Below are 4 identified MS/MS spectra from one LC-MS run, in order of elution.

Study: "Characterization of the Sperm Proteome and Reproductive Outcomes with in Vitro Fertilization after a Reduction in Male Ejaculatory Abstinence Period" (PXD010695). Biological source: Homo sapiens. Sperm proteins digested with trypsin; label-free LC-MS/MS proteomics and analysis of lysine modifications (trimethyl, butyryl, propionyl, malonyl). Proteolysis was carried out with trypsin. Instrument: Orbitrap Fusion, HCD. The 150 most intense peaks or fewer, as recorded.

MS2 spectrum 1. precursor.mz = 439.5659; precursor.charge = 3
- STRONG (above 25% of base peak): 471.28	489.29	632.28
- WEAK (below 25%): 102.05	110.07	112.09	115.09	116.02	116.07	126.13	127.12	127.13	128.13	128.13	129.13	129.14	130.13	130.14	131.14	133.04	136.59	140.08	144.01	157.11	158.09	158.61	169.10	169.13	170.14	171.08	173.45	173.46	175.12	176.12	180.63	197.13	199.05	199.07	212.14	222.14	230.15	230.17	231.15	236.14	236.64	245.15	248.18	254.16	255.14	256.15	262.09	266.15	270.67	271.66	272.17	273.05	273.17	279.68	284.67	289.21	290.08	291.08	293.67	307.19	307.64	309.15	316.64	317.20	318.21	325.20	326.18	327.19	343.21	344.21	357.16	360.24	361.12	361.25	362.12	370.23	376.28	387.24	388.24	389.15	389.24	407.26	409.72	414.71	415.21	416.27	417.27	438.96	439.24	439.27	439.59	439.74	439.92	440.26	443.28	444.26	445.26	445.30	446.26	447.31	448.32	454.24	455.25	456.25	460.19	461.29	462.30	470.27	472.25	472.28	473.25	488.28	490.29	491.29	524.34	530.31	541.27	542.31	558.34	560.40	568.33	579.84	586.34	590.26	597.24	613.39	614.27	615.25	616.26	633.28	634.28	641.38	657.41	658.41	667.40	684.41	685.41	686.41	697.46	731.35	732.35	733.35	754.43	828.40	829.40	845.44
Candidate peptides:
#1 (+229.16)-SATPVC(+57.02)EAPR [0.99]
Mods: a TMT 6/10/11-plex tag on the N-terminus and carbamidomethylation on C6
Calculated mass: 1315.6757 Da
Error: +0.1 ppm
Matched intensity: 84%
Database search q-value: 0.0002
Species: Homo sapiens
Peak identities:
| m/z | ion |
|---|---|
| 175.12 | y1+ |
| 272.17 | y2+ |
| 136.59 | y2++ |
| 343.21 | y3+ |
| 472.25 | y4+ |
| 632.28 | y5+ |
| 316.64 | y5++ |
| 731.35 | y6+ |
| 828.40 | y7+ |
| 414.71 | y7++ |
| 317.20 | b1+ |
| 388.24 | b2+ |
| 489.29 | b3+ |
| 586.34 | b4+ |
| 685.41 | b5+ |
| 845.44 | b6+ |
| 157.11 | y1-H2O+ |
| 158.09 | y1-NH3+ |
| 254.16 | y2-H2O+ |
| 255.14 | y2-NH3+ |
| 325.20 | y3-H2O+ |
| 326.18 | y3-NH3+ |
| 454.24 | y4-H2O+ |
| 614.27 | y5-H2O+ |
| 615.25 | y5-NH3+ |
| 307.64 | y5-H2O++ |
| 370.23 | b2-H2O+ |
| 471.28 | b3-H2O+ |
| 568.33 | b4-H2O+ |
| 667.40 | b5-H2O+ |
| 289.21 | a1+ |
| 360.24 | a2+ |
| 461.29 | a3+ |
| 558.34 | a4+ |
| 657.41 | a5+ |
| 169.10 | AP internal |
| 169.13 | PV-CO internal |
| 197.13 | PV internal |
| 262.09 | C(+57.02)E-CO internal |
| 290.08 | C(+57.02)E internal |
| 357.16 | PVC(+57.02) internal |
| 361.12 | C(+57.02)EA internal |
| 389.15 | VC(+57.02)E internal |
| 460.19 | VC(+57.02)EA internal |
| 102.05 | Imm-E |
| 112.09 | Imm-R-NH3 |
| 133.04 | Imm-C(cam) |
| 230.17 | whole tag |
| 126.13 | reporter ion |
| 127.12 | reporter ion |
| 127.13 | reporter ion |
| 128.13 | reporter ion |
| 128.13 | reporter ion |
| 129.13 | reporter ion |
| 129.14 | reporter ion |
| 130.13 | reporter ion |
| 130.14 | reporter ion |
| 131.14 | reporter ion |
| 170.14 | PV-CO internal isotope |
| 176.12 | y1+ isotope |
| 256.15 | y2-NH3+ isotope |
| 273.17 | y2+ isotope |
| 291.08 | C(+57.02)E internal isotope |
| 318.21 | b1+ isotope |
| 327.19 | y3-NH3+ isotope |
| 344.21 | y3+ isotope |
| 361.25 | a2+ isotope |
| 362.12 | C(+57.02)EA internal isotope |
| 389.24 | b2+ isotope |
| 415.21 | y7++ isotope |
| 455.25 | y4-H2O+ isotope |
| 462.30 | a3+ isotope |
| 472.28 | b3-H2O+ isotope |
| 473.25 | y4+ isotope |
| 490.29 | b3+ isotope |
| 491.29 | b3+ 2nd isotope |
| 616.26 | y5-NH3+ isotope |
| 633.28 | y5+ isotope |
| 634.28 | y5+ 2nd isotope |
| 658.41 | a5+ isotope |
| 686.41 | b5+ isotope |
| 732.35 | y6+ isotope |
| 733.35 | y6+ 2nd isotope |
| 829.40 | y7+ isotope |

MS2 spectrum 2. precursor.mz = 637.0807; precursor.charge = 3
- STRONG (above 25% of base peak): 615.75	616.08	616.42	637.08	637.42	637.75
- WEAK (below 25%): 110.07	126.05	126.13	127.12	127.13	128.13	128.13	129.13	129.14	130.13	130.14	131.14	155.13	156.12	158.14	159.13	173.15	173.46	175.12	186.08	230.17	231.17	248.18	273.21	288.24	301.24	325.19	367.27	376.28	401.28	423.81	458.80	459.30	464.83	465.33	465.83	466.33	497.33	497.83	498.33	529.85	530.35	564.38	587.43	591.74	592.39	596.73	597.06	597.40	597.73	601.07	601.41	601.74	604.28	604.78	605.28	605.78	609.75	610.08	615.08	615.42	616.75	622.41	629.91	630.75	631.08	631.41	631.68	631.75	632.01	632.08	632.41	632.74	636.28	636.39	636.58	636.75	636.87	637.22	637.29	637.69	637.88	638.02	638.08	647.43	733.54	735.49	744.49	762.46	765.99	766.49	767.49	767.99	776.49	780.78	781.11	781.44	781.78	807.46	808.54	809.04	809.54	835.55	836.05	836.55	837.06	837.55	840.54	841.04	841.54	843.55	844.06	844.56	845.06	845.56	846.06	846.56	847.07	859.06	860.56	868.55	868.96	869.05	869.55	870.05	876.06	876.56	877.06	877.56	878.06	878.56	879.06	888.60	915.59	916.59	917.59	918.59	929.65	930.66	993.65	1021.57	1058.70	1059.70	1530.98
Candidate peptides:
#1 (+229.16)-K(+229.16)TLDM(+15.99)IK(+229.16)K(+229.16) [0.90]
Mods: a TMT 6/10/11-plex tag on the N-terminus, a TMT 6/10/11-plex tag on K1, oxidation on M5, a TMT 6/10/11-plex tag on K7 and a TMT 6/10/11-plex tag on K8
Calculated mass: 1908.2253 Da
Error: -2.6 ppm
Matched intensity: 69%
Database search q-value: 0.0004
Peak identities:
| m/z | ion |
|---|---|
| 376.28 | y1+ |
| 733.54 | y2+ |
| 367.27 | y2++ |
| 423.81 | y3++ |
| 993.65 | y4+ |
| 497.33 | y4++ |
| 587.43 | b1+ |
| 401.28 | b3++ |
| 916.59 | b4+ |
| 458.80 | b4++ |
| 929.65 | y4-CH4SO+ |
| 465.33 | y4-CH4SO++ |
| 888.60 | a4+ |
| 615.75 | p-CH4SO+++ |
| 631.08 | p-H2O+++ |
| 637.08 | p+++ |
| 230.17 | whole tag |
| 126.13 | reporter ion |
| 127.12 | reporter ion |
| 127.13 | reporter ion |
| 128.13 | reporter ion |
| 128.13 | reporter ion |
| 129.13 | reporter ion |
| 129.14 | reporter ion |
| 130.13 | reporter ion |
| 130.14 | reporter ion |
| 131.14 | reporter ion |
| 231.17 | whole tag isotope |
| 459.30 | b4++ isotope |
| 465.83 | y4-CH4SO++ isotope |
| 466.33 | y4-CH4SO++ 2nd isotope |
| 497.83 | y4++ isotope |
| 498.33 | y4++ 2nd isotope |
| 616.08 | p-CH4SO+++ isotope |
| 616.42 | p-CH4SO+++ 2nd isotope |
| 616.75 | p-CH4SO+++ 3rd isotope |
| 631.41 | p-H2O+++ isotope |
| 631.75 | p-H2O+++ 2nd isotope |
| 632.08 | p-H2O+++ 3rd isotope |
| 637.42 | p+++ isotope |
| 637.75 | p+++ 2nd isotope |
| 638.08 | p+++ 3rd isotope |
| 917.59 | b4+ isotope |
| 918.59 | b4+ 2nd isotope |
| 930.66 | y4-CH4SO+ isotope |

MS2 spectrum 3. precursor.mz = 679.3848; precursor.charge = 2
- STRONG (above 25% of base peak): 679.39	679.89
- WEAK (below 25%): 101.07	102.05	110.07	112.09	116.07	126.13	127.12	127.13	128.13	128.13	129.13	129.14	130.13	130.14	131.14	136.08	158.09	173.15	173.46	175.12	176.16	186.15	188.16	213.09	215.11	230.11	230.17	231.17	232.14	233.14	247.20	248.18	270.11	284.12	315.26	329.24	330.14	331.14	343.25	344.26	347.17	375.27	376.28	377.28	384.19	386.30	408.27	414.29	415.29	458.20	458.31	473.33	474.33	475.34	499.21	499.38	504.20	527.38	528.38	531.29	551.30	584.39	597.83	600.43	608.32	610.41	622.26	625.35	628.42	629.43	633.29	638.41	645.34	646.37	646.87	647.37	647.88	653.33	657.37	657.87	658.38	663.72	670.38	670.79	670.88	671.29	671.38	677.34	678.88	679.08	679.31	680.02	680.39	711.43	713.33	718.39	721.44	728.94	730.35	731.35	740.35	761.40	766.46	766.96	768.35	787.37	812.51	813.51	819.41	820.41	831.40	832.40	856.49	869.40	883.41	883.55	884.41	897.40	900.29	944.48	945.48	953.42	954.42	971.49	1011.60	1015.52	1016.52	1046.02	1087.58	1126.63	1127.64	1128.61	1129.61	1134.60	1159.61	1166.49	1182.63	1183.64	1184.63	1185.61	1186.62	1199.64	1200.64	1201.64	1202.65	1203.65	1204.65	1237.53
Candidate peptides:
#1 (+229.16)-LALTPSAQDGR [0.99]
Mods: a TMT 6/10/11-plex tag on the N-terminus
Calculated mass: 1356.7564 Da
Error: -1.0 ppm
Matched intensity: 72%
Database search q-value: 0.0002
Species: Homo sapiens
Peak identities:
| m/z | ion |
|---|---|
| 175.12 | y1+ |
| 232.14 | y2+ |
| 347.17 | y3+ |
| 633.29 | y6+ |
| 730.35 | y7+ |
| 831.40 | y8+ |
| 944.48 | y9+ |
| 1015.52 | y10+ |
| 343.25 | b1+ |
| 414.29 | b2+ |
| 527.38 | b3+ |
| 628.42 | b4+ |
| 812.51 | b6+ |
| 883.55 | b7+ |
| 1011.60 | b8+ |
| 1126.63 | b9+ |
| 158.09 | y1-NH3+ |
| 215.11 | y2-NH3+ |
| 330.14 | y3-NH3+ |
| 458.20 | y4-NH3+ |
| 713.33 | y7-NH3+ |
| 610.41 | b4-H2O+ |
| 315.26 | a1+ |
| 386.30 | a2+ |
| 499.38 | a3+ |
| 600.43 | a4+ |
| 670.38 | p-H2O++ |
| 679.39 | p++ |
| 384.19 | PSAQ internal |
| 499.21 | PSAQD internal |
| 101.07 | Imm-Q |
| 112.09 | Imm-R-NH3 |
| 230.17 | whole tag |
| 126.13 | reporter ion |
| 127.12 | reporter ion |
| 127.13 | reporter ion |
| 128.13 | reporter ion |
| 128.13 | reporter ion |
| 129.13 | reporter ion |
| 129.14 | reporter ion |
| 130.13 | reporter ion |
| 130.14 | reporter ion |
| 131.14 | reporter ion |
| 231.17 | whole tag isotope |
| 233.14 | y2+ isotope |
| 344.26 | b1+ isotope |
| 415.29 | b2+ isotope |
| 528.38 | b3+ isotope |
| 629.43 | b4+ isotope |
| 670.88 | p-H2O++ isotope |
| 679.89 | p++ isotope |
| 680.39 | p++ 2nd isotope |
| 731.35 | y7+ isotope |
| 813.51 | b6+ isotope |
| 832.40 | y8+ isotope |
| 945.48 | y9+ isotope |
| 1016.52 | y10+ isotope |
| 1127.64 | b9+ isotope |

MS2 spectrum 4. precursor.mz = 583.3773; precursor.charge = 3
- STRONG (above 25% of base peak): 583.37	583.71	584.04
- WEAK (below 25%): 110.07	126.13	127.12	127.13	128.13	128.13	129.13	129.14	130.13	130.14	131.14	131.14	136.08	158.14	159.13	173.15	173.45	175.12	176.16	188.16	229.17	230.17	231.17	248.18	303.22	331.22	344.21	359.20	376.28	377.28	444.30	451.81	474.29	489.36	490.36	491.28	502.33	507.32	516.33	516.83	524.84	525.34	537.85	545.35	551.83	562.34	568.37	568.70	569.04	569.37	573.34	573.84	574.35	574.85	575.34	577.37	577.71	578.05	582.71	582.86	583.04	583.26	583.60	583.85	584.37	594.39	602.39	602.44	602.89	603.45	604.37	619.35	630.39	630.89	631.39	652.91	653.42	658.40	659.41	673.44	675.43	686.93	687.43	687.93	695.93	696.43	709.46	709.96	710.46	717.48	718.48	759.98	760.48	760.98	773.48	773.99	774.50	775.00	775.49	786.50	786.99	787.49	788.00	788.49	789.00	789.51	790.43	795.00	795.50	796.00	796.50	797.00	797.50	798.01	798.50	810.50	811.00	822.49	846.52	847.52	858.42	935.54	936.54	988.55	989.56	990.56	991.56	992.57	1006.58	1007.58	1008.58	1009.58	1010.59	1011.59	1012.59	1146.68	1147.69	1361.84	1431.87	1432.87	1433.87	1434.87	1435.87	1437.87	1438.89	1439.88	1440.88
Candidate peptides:
#1 (+229.16)-TLTK(+229.16)EDIIK(+229.16) [0.99]
Mods: a TMT 6/10/11-plex tag on the N-terminus, a TMT 6/10/11-plex tag on K4 and a TMT 6/10/11-plex tag on K9
Calculated mass: 1747.1064 Da
Error: +2.1 ppm
Matched intensity: 25%
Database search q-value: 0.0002
Species: Homo sapiens
Peak identities:
| m/z | ion |
|---|---|
| 376.28 | y1+ |
| 489.36 | y2+ |
| 602.44 | y3+ |
| 717.48 | y4+ |
| 846.52 | y5+ |
| 602.39 | y6++ |
| 652.91 | y7++ |
| 709.46 | y8++ |
| 331.22 | b1+ |
| 444.30 | b2+ |
| 545.35 | b3+ |
| 451.81 | b4++ |
| 516.33 | b5++ |
| 1146.68 | b6+ |
| 573.84 | b6++ |
| 630.39 | b7++ |
| 686.93 | b8++ |
| 303.22 | a1+ |
| 577.37 | p-H2O+++ |
| 230.17 | whole tag |
| 126.13 | reporter ion |
| 127.12 | reporter ion |
| 127.13 | reporter ion |
| 128.13 | reporter ion |
| 128.13 | reporter ion |
| 129.13 | reporter ion |
| 129.14 | reporter ion |
| 130.13 | reporter ion |
| 130.14 | reporter ion |
| 131.14 | reporter ion |
| 131.14 | reporter ion |
| 231.17 | whole tag isotope |
| 377.28 | y1+ isotope |
| 490.36 | y2+ isotope |
| 516.83 | b5++ isotope |
| 574.35 | b6++ isotope |
| 574.85 | b6++ 2nd isotope |
| 575.34 | b6++ 3rd isotope |
| 577.71 | p-H2O+++ isotope |
| 578.05 | p-H2O+++ 2nd isotope |
| 602.89 | y6++ isotope |
| 603.45 | y3+ isotope |
| 630.89 | b7++ isotope |
| 631.39 | b7++ 2nd isotope |
| 653.42 | y7++ isotope |
| 687.43 | b8++ isotope |
| 687.93 | b8++ 2nd isotope |
| 709.96 | y8++ isotope |
| 710.46 | y8++ 2nd isotope |
| 718.48 | y4+ isotope |
| 847.52 | y5+ isotope |
| 1147.69 | b6+ isotope |